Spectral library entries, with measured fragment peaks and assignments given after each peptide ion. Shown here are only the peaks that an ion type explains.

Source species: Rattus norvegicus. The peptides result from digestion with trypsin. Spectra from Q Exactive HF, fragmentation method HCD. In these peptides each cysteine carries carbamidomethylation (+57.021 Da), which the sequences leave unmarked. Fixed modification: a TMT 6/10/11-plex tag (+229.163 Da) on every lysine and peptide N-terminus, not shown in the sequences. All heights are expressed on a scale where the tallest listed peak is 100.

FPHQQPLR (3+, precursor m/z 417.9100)
101.072 24 Q immonium
110.072 100 H immonium
120.081 11 F immonium
158.093 12 y(1)-NH3
175.119 65 y(1)
230.170 76 intact tag
288.203 9 y(2)
306.179 10 b(3)++
368.232 11 y(3)-NH3
370.209 15 b(4)++
377.238 61 b(1)
385.257 39 y(3)
412.236 11 prec-NH3+++
434.235 12 b(5)++
474.288 21 b(2)
495.305 8 y(4)-H2O
496.290 8 y(4)-NH3
513.315 15 y(4)
583.349 12 a(3)
611.350 26 b(3)
624.349 12 y(5)-NH3
641.372 24 y(5)
Match confidence: 0.99

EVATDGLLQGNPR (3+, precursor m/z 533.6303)
101.071 8 Q immonium
102.055 6 E immonium
175.119 21 y(1)
230.171 35 intact tag
242.149 9 internal LQ
255.146 21 y(2)-NH3
272.172 19 y(2)
359.213 14 b(1)
440.272 7 b(2)-H2O
443.236 67 y(4)
458.283 21 b(2)
529.320 29 b(3)
554.270 18 y(5)-NH3
571.295 88 y(5)
602.369 12 a(4)
630.369 10 b(4)
684.380 54 y(6)
745.391 21 b(5)
802.416 100 b(6)
887.504 14 a(7)
915.500 44 b(7)
Match confidence: 0.99

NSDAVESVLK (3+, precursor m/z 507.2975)
102.056 12 E immonium
230.170 36 intact tag
376.276 93 y(1)
489.360 100 y(2)
546.273 17 b(3)
588.425 5 y(3)
617.310 46 b(4)
675.466 10 y(4)
716.379 22 b(5)
845.419 7 b(6)
914.443 16 b(7)-H2O
932.454 5 b(7)
Match confidence: 0.99